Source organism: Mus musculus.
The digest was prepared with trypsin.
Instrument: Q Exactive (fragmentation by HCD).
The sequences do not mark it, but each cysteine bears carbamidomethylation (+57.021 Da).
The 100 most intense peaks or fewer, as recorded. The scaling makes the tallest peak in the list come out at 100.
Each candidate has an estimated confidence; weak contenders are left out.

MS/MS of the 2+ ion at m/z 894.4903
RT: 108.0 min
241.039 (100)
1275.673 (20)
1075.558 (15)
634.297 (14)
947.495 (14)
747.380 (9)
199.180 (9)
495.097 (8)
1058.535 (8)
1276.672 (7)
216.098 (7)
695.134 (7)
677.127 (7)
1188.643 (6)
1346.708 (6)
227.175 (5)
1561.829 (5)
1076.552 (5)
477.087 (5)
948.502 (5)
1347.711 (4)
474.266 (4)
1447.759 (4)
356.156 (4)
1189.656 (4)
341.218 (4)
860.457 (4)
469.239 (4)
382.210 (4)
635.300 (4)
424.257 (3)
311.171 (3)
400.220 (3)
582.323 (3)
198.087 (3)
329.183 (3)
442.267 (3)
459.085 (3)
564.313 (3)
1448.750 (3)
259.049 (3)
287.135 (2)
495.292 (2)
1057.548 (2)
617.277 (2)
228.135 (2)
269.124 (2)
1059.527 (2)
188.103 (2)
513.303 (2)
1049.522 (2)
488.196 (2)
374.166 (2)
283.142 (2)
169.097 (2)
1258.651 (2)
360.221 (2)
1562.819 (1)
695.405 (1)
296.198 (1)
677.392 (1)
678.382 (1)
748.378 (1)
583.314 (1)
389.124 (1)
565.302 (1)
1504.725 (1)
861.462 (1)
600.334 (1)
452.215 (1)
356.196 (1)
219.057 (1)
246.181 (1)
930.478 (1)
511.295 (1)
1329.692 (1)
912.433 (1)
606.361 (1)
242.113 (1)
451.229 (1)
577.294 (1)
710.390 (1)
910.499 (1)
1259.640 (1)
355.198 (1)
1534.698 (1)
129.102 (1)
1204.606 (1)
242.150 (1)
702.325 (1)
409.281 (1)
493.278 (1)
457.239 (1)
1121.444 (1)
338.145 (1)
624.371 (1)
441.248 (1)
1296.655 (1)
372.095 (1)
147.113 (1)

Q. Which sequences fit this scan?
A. IINTASIQSLICNNVK
Est. probability: 99%

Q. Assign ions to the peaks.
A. y1-H2O 129.102, y1 147.113, internal NT-CO 188.103, internal NT-H2O 198.087, a2 199.180, internal NT 216.098, b2 227.175, internal IN 228.135, internal IQ 242.150, y2 246.181, internal NTA-H2O 269.124, internal NTA 287.135, internal INT-H2O 311.171, internal INT 329.183, b3 341.218, y3 360.221, internal NTAS 374.166, internal CNN 389.124, internal INTA 400.220, b4-H2O 424.257, b4 442.267, y4-NH3 457.239, y4 474.266, internal CNNV 488.196, b5-H2O 495.292, b5 513.303, b6-H2O 582.323, b6-NH3 583.314, b6 600.334, y5-NH3 617.277, y5 634.297, y5+i 635.300, b7-H2O 695.405, y6 747.380, y6+i 748.378, y7 860.457, y7+i 861.462, b9-H2O 910.499, y8-NH3 930.478, y8 947.495, y8+i 948.502, y9-H2O 1057.548, y9-NH3 1058.535, y9 1075.558, y9+i 1076.552, y10 1188.643, y10+i 1189.656, y11-NH3 1258.651, y11 1275.673, y11+i 1276.672, y12-NH3 1329.692, y12 1346.708, y12+i 1347.711, y13 1447.759, y13+i 1448.750

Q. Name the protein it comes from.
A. Prostaglandin G/H synthase 2 (Ptgs2, Q05769), residues 544 to 559.

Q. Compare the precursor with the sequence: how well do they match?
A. Calc. m/z 894.4878, error +2.8 ppm.